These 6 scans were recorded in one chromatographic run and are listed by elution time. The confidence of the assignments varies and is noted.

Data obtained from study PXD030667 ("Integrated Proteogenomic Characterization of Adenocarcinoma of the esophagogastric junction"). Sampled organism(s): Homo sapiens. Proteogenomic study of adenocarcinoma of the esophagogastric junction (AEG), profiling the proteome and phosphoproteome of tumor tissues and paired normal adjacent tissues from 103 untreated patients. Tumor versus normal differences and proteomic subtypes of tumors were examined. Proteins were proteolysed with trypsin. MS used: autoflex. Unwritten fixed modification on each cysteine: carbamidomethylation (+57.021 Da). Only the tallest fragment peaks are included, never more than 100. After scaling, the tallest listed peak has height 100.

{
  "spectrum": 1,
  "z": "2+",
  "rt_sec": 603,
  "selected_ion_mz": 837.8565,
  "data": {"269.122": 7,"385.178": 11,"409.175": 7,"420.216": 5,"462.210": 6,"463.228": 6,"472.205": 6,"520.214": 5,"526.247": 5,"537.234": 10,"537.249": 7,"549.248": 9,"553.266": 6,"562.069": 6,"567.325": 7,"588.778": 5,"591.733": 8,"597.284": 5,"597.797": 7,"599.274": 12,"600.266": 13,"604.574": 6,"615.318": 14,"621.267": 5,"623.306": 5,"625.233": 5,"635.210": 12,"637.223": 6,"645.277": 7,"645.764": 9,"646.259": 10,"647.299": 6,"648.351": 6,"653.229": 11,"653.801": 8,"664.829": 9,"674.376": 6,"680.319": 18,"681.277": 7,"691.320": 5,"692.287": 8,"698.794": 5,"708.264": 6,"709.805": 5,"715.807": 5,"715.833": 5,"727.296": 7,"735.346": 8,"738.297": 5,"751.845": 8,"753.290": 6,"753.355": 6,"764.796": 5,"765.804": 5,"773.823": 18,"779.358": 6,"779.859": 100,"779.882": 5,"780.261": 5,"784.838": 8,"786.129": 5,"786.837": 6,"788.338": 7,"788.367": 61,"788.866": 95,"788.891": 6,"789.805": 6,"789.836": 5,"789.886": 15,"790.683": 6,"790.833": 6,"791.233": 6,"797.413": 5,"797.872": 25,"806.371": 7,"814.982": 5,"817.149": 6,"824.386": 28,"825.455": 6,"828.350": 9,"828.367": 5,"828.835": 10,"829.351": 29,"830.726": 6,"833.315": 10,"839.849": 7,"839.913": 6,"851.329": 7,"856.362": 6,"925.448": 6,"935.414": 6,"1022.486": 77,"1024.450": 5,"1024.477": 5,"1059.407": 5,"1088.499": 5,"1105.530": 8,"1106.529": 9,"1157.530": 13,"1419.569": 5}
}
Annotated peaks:
mz,ion
788.87,parent-H3PO4 2+
1022.49,y(9)
829.35,parent-NH3 2+
824.39,y(7)
773.82,y(15) 2+
599.27,y(5)
635.21,b(8)-H2O
385.18,b(6)
653.23,b(8)
828.84,parent-H2O 2+
833.32,b(10)-H2O
1106.53,y(10)-H3PO4 isotope
645.76,y(11) 2+
1105.53,y(10)-H3PO4
681.28,y(12) 2+
851.33,b(10)
806.37,y(7)-H2O
472.21,b(7)
753.36,b(10)-H3PO4
462.21,y(4)
553.27,y(10)-H3PO4 2+
463.23,y(8) 2+
925.45,y(8)
709.81,y(13) 2+
625.23,a(8)
715.81,b(16)-H3PO4 2+
738.30,y(14) 2+
764.80,b(16) 2+
1059.41,b(12)-NH3
Top hit: GAAGGAST[+79.9663]PTPQHGEEK
Conf.: high
Close rivals: GAAGGAS[+79.9663]TPTPQHGEEK - very low
The site of the modification is ambiguous.

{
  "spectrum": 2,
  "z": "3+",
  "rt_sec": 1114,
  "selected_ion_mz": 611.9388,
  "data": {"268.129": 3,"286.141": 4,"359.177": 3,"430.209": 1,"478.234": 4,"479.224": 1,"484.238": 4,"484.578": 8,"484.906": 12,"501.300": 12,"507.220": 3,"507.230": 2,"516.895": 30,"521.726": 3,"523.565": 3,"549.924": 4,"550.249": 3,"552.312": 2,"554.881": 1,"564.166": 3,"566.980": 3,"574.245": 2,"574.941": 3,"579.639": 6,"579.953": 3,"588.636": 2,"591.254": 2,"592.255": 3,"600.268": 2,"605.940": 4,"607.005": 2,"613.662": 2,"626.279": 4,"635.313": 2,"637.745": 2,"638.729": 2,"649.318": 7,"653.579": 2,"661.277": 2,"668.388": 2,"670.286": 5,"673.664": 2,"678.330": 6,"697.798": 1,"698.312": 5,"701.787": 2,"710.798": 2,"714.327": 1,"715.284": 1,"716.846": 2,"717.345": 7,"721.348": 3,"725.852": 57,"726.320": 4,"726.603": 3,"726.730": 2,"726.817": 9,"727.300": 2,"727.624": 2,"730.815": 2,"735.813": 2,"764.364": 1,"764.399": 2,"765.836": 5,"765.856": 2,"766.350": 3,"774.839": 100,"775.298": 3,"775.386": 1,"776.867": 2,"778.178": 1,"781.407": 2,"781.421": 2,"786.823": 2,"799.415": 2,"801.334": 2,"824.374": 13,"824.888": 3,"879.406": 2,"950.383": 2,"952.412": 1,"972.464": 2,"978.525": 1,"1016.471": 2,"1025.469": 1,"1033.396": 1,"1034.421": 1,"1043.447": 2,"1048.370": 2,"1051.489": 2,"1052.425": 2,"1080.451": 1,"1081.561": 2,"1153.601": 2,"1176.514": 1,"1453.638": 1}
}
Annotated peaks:
mz,ion
774.84,y(15) 2+
725.85,y(15)-H3PO4 2+
516.90,y(15) 3+
824.37,y(16) 2+
501.30,y(4)
765.84,y(15)-H2O 2+
286.14,b(3)
726.32,y(14) 2+
605.94,parent-H2O 3+
268.13,b(3)-H2O
521.73,y(9) 2+
507.23,internal-PGGSAH
879.41,y(8)
1081.56,y(10)-H3PO4
781.42,y(8)-H3PO4
697.80,y(13) 2+
479.22,b(6)-H2O
775.39,y(16)-H3PO4 2+
Top hit: GEVPGGSAHYGGPS[+79.9663]PEKK
Conf.: high

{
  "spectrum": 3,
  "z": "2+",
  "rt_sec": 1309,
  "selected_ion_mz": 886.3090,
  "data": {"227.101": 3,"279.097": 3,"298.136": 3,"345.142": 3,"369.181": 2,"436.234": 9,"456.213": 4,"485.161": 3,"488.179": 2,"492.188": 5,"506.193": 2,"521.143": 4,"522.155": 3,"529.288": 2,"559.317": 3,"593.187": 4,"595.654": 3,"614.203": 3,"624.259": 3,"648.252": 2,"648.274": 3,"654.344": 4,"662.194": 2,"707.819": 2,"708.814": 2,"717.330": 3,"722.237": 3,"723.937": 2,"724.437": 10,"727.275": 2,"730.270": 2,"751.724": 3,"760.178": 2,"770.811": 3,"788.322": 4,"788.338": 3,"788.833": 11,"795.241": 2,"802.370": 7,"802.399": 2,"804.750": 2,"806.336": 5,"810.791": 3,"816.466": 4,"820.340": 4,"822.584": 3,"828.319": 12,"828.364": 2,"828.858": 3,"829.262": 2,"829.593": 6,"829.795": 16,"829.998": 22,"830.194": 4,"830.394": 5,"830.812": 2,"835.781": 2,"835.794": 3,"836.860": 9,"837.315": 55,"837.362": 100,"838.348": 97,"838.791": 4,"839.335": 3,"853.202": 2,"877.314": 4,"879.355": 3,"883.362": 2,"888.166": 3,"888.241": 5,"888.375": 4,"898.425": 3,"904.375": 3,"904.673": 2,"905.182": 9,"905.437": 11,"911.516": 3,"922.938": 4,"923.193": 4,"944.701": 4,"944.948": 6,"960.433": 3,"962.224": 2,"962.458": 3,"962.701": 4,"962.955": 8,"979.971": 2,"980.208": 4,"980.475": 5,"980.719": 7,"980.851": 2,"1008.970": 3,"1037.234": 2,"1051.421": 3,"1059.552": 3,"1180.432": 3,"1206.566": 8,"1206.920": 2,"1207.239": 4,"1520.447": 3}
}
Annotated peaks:
mz,ion
837.32,parent-H3PO4 2+
436.23,y(4)
654.34,y(6)
877.31,parent-H2O 2+
521.14,b(4)
898.43,y(8)
1520.45,b(13)-H2O
1180.43,y(10)
727.28,y(13) 2+
Top hit: T[+79.9663]HSDAS[+79.9663]DDEAFTTSK
Conf.: moderate
Close rivals: THS[+79.9663]DAS[+79.9663]DDEAFTTSK - very low
The site of the modification is ambiguous.

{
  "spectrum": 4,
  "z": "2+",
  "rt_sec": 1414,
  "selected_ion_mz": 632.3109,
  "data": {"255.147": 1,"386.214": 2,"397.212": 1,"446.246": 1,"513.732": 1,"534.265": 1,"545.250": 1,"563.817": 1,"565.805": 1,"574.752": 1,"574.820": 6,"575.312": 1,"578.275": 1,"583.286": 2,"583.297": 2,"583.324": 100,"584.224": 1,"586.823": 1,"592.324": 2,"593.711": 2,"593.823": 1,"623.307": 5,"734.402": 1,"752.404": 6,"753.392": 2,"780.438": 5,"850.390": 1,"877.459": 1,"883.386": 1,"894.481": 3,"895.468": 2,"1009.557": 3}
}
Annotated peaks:
mz,ion
583.32,parent-H3PO4 2+
752.40,y(7)-H3PO4
623.31,parent-H2O 2+
780.44,b(8)-H3PO4
894.48,b(9)-H3PO4
386.21,y(3)
850.39,y(7)
255.15,y(2)-NH3
545.25,b(10) 2+
397.21,b(4)-NH3
Top hit: GSIRPSIS[+79.9663]NPR
Conf.: low
Close rivals: GSIRPS[+79.9663]ISNPR - low
The site of the modification is ambiguous.

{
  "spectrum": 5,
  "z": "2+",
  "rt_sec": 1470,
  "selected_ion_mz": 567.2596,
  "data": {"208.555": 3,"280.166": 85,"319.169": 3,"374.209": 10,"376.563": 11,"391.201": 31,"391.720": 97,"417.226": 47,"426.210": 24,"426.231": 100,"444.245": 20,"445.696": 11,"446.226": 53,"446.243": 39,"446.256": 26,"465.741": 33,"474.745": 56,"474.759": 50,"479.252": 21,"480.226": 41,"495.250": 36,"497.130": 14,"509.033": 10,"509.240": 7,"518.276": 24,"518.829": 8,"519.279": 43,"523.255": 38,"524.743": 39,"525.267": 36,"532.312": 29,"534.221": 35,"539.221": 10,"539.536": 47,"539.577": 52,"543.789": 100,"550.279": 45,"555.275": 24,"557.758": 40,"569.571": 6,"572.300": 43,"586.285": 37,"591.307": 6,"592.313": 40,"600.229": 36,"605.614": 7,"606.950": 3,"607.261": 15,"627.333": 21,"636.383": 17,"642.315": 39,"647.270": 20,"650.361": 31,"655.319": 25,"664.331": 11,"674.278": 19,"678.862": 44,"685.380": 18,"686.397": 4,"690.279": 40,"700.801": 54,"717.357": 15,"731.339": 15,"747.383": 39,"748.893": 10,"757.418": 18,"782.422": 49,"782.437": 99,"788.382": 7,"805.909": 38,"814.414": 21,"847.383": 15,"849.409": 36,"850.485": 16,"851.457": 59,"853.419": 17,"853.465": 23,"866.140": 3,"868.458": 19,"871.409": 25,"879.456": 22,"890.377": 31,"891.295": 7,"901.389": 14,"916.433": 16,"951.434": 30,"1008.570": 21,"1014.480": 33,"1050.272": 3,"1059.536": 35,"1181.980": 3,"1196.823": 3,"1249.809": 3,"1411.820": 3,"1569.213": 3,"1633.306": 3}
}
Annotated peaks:
mz,ion
426.23,y(4)-H2O
782.44,y(7)
391.72,y(7) 2+
851.46,y(8)-H3PO4
474.76,y(9)-H3PO4 2+
572.30,y(5)
690.28,b(6)
592.31,b(6)-H3PO4
518.28,parent-H3PO4 2+
555.28,y(5)-NH3
444.25,y(4)
685.38,y(6)
Top hit: SPS[+79.9663]PLQAPEK
Conf.: high

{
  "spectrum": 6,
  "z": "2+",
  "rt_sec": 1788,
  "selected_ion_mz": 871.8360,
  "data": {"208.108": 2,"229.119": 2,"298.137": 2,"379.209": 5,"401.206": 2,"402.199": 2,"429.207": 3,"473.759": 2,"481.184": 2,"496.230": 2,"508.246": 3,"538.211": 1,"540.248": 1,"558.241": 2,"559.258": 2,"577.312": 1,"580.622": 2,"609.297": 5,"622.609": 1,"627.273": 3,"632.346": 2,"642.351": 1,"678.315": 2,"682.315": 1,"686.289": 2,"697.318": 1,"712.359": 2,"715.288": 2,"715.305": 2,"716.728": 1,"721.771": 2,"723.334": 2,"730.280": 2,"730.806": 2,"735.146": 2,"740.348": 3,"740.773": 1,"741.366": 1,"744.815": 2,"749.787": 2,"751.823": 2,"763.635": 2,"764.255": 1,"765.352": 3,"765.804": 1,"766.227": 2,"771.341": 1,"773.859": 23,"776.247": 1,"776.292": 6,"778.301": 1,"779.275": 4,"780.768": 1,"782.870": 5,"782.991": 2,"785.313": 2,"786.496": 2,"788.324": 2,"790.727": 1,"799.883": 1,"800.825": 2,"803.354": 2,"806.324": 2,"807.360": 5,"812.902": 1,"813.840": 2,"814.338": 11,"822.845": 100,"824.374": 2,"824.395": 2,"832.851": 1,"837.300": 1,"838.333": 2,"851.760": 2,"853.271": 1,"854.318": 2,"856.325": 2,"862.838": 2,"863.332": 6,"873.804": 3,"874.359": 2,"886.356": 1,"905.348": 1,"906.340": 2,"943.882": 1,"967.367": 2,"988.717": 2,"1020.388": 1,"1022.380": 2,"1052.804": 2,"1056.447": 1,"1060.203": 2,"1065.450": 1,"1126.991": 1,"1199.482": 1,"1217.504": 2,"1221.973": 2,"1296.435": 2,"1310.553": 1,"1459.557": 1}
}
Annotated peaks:
mz,ion
822.85,parent-H3PO4 2+
863.33,parent-NH3 2+
776.29,y(6)
609.30,y(5)
379.21,y(3)
807.36,y(7)-H3PO4
779.28,y(12) 2+
508.25,y(4)
740.35,b(7)-H3PO4
627.27,b(6)-H3PO4
429.21,b(4)
967.37,b(8)
558.24,b(5)
730.28,y(12)-H3PO4 2+
862.84,parent-H2O 2+
838.33,b(7)
678.32,y(6)-H3PO4
1296.44,y(10)-H2O
540.25,b(5)-H2O
1459.56,y(12)-H3PO4
905.35,y(7)
Top hit: GKNEES[+79.9663]LES[+79.9663]TEGFR
Conf.: very high